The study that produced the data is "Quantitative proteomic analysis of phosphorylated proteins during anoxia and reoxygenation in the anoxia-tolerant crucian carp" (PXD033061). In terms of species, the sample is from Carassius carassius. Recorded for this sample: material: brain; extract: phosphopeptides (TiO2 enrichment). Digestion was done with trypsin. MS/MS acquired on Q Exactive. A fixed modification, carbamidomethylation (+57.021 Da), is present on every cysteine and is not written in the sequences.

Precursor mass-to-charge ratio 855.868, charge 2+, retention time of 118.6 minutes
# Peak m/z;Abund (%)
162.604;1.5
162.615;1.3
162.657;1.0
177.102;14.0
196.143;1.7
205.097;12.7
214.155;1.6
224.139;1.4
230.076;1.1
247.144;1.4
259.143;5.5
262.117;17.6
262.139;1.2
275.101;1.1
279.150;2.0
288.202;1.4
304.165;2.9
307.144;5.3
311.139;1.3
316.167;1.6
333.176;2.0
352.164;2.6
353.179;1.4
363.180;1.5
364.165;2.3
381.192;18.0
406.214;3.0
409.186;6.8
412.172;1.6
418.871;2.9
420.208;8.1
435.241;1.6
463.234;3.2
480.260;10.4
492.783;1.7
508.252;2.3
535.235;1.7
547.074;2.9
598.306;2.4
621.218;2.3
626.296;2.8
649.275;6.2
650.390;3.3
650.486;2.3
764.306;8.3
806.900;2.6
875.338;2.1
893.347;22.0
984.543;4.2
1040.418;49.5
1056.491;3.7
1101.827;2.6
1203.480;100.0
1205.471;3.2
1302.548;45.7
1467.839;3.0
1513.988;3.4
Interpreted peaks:
m/z 177.102: a2
m/z 205.097: b2
m/z 230.076: int. DN
m/z 247.144: int. FV
m/z 262.117: b3
m/z 262.139: y2
m/z 304.165: int. GFV
m/z 311.139: int. YF
m/z 333.176: y3
m/z 352.164: int. FGF
m/z 381.192: a4
m/z 409.186: b4
m/z 420.208: y4
m/z 480.260: a5
m/z 508.252: b5
m/z 535.235: y5
m/z 649.275: y6
m/z 764.306: y7
m/z 875.338: y8-H2O
m/z 893.347: y8
m/z 1040.418: y9
m/z 1203.480: y10
m/z 1302.548: y11
Ranking:
* GFGFVYFEDNDSADK (high)
Modifications: none
Molecular formula: C78H103N17O27
Monoisotopic mass: 1709.7209 Da
Cleavages seen: 12 of 14
Observed mass: 1709.721 Da
Residues the ladder does not order: G1-F2, D14-K15